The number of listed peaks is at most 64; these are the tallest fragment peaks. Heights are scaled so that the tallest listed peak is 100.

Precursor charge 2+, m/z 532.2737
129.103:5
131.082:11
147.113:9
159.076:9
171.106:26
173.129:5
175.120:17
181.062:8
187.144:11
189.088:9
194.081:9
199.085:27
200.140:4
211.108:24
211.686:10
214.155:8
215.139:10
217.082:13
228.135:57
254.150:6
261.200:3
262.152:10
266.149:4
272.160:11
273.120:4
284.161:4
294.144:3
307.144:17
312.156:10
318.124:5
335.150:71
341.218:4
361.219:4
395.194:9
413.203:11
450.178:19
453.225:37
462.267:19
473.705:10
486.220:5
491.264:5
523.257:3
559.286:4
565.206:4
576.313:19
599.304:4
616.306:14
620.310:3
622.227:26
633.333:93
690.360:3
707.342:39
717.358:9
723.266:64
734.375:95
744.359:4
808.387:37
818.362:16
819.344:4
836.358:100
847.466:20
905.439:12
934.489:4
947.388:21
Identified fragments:
y1 175.120
a2 189.088
b2 217.082
int. LTG-H2O 254.150
y2 262.152
int. LTG 272.160
int. TGN 273.120
b3-H2O 312.156
y3 361.219
b4-H2O 413.203
y4 462.267
y5-NH3 559.286
y5 576.313
y6-NH3 616.306
y6 633.333
y7-NH3 717.358
y7 734.375
y8 847.466
y9 934.489
Top hit: ESLTGNTVSR
Confidence: 99%
Alternatives: none found
Calculated monoisotopic mass: 1062.5306 Da | Mass error: +2.2 ppm | Cleavages seen: 9 of 9 | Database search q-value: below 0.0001 | Protein: Homoserine dehydrogenase (hom, Q57CM2) | Taxon: Brucella abortus | Order not shown by the fragments: none
Probably mixed in: GTPTSEALC(cam)K, charge 2, m/z 532.26; its peaks: y1 147.113, b2 159.076, y2 307.144, y4 491.264, y5 620.310, y6 707.342, y7 808.387, y8 905.439

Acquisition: The sample under study is from Brucella abortus. Conditions of this sample: strain: 104-M; material: cells. The digestion used trypsin. Source instrument: Q Exactive.